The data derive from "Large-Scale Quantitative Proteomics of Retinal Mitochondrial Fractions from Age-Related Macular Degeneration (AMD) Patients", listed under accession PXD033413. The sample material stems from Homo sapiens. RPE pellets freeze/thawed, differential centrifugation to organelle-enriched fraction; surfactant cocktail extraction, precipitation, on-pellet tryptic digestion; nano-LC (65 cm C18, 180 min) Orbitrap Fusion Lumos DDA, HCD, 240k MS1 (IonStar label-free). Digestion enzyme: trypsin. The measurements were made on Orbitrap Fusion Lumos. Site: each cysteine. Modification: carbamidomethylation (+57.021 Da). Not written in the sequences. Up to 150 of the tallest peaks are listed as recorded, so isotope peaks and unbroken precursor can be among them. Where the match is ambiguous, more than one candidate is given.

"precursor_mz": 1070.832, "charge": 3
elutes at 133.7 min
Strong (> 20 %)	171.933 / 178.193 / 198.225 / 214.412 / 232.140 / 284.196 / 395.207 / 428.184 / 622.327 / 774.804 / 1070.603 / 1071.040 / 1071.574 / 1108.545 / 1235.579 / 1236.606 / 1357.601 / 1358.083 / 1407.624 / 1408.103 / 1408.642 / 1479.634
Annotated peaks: y(2) +GR = 232.14, y(3) +Y = 395.21, y(5) +VQ = 622.33, y(10) = 1235.58, y(23)(2+) = 1407.62, b(3) +LGL = 284.20
Best match: LGLLTSDADCEIEKWEDQENEIVQYGR
Confidence in the match: 0.60
Observed mass: 3209.474 Da